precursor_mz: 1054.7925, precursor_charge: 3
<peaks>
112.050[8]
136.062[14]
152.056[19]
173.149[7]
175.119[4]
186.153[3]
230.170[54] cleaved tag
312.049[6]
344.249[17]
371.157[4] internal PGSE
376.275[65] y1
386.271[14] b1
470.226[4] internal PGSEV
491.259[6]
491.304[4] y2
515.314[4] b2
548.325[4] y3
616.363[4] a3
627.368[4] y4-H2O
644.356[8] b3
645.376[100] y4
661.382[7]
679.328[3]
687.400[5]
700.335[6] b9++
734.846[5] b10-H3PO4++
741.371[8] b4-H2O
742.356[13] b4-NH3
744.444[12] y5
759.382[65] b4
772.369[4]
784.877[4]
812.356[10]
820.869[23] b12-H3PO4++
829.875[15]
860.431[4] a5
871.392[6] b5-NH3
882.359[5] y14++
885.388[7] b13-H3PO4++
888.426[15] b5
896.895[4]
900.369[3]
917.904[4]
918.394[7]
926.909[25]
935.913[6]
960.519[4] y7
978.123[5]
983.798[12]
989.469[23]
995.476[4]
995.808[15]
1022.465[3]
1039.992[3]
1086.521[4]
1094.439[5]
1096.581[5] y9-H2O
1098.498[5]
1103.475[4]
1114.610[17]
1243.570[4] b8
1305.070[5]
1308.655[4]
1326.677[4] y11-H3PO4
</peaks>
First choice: (+229.16)-REEDEPEERS(+79.97)GDET(+79.97)PGSEVPGDK(+229.16) (confidence 75%); else (+229.16)-REEDEPEERS(+79.97)GDETPGS(+79.97)EVPGDK(+229.16) (confidence 25%)
Protein: Heterogeneous nuclear ribonucleoprotein U-like protein 2 (HNRNPUL2, Q1KMD3)

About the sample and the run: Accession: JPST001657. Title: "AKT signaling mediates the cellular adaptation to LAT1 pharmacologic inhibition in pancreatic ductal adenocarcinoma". Organism: Homo sapiens. Peptides were produced with trypsin as the protease. The data come from Q Exactive.